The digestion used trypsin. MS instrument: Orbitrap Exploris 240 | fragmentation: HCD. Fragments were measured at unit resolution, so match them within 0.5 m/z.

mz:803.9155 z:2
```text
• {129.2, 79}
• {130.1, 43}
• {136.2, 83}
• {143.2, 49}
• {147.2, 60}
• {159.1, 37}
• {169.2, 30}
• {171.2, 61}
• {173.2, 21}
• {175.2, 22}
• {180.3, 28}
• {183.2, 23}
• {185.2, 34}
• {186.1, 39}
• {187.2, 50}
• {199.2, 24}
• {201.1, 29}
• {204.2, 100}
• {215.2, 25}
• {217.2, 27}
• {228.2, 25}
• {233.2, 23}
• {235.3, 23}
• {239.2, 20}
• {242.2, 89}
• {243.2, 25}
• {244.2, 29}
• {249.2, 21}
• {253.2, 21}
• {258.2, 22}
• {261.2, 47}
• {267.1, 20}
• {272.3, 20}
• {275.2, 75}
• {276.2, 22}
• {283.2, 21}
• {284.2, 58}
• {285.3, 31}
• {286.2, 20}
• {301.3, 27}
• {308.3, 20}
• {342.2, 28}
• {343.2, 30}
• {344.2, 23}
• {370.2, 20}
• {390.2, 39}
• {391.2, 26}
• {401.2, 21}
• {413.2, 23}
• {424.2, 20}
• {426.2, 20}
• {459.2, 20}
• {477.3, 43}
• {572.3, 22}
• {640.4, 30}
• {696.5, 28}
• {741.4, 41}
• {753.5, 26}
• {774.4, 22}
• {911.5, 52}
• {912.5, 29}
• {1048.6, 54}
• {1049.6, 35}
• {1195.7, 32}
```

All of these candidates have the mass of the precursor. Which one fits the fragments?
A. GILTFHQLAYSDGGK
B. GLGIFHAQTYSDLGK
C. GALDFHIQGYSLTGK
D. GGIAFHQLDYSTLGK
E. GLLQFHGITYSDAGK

It's E: GLLQFHGITYSDAGK. A count of matched b and y ions gives 5 for A, 6 for B, 4 for C, 3 for D and 14 for E.

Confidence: 99%
Peak labels: y1-H2O = 129.2, imm. Y = 136.2, a2 = 143.2, y1 = 147.2, b2 = 171.2, y2-H2O = 186.1, y2 = 204.2, y3-NH3 = 258.2, y3 = 275.2, b3 = 284.2, y4 = 390.2, y5 = 477.3, y6 = 640.4, b6 = 696.5, y7 = 741.4, b7 = 753.5, y9 = 911.5, y9 iso1 = 912.5, y10 = 1048.6, y10 iso1 = 1049.6, y11 = 1195.7